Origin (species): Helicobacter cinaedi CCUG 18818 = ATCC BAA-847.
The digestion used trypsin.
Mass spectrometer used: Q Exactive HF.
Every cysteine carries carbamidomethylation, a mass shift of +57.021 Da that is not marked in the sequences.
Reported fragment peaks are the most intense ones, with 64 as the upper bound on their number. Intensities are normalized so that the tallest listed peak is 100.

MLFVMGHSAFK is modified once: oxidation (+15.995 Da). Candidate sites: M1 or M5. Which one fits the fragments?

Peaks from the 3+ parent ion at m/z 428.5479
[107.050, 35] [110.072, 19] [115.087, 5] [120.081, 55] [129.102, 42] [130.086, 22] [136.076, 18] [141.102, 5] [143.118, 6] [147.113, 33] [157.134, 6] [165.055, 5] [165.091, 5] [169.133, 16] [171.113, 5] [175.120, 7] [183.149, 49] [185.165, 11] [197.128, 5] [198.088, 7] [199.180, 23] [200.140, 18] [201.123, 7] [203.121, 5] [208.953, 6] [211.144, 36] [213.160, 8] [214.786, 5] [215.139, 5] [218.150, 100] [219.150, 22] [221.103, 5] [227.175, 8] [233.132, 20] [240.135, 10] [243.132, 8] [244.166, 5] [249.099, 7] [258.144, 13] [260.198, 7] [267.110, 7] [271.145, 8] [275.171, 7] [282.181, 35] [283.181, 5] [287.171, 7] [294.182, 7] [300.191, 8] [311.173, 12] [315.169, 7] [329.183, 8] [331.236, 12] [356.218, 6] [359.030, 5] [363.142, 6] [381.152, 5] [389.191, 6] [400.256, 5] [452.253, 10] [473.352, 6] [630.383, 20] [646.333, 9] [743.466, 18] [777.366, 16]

The answer is M1, corresponding to M[+15.9949]LFVMGHSAFK. Localization to M1 is in line with y7^2 at 389.191 and y7 at 777.366; localization to M5 is not.

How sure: 0.95
Annotation: 120.08 is immonium F | 129.10 is y1-H2O | 147.11 is y1 | 130.09 is y1-NH3 | 233.13 is a2 | 110.07 is immonium H | 777.37 is y7 | 452.25 is y4 | 646.33 is y6 | 294.18 is y2 | 389.19 is y7^2 | 197.13 is b2-CH4SO